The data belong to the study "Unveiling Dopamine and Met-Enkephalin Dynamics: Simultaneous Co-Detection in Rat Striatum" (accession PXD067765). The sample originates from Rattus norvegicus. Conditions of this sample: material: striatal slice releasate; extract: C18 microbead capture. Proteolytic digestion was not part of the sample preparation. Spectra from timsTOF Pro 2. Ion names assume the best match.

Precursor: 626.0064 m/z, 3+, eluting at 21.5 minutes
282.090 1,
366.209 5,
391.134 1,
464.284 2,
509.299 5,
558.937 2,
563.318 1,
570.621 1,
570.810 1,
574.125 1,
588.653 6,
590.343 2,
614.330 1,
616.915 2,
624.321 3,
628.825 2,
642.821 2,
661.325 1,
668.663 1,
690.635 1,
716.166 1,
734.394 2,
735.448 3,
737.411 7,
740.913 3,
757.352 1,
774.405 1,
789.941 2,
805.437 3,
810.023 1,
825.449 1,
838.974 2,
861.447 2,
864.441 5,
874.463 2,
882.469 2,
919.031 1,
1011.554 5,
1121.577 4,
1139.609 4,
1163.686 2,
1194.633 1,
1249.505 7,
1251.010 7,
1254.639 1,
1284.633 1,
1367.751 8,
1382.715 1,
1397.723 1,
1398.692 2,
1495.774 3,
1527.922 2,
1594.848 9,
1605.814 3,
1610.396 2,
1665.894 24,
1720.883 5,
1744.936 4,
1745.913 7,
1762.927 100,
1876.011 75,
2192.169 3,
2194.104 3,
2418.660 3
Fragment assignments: y3 +PLH 366.209 | y6 +KQL 735.448 | y8 +FE 1011.554 | y9 +Q 1139.609 | y10 +D 1254.639 | y11 +L 1367.751 | y12^2 +L 740.913 | y13 +N 1594.848 | y14 +A 1665.894 | y15 +P 1762.927 | b5 509.299 | b7 +LD 737.411 | b12 1397.723 | y9-18 1121.577 | y15-18 1744.936 | y15-17 1745.913 | p 1876.011 | int(PANLLD) 624.321
Proposed sequence: IPANLLDQFEKQLPLH
Certainty: 99%
Precursor error: -14.9 ppm
Cleavages seen: 11 of 15
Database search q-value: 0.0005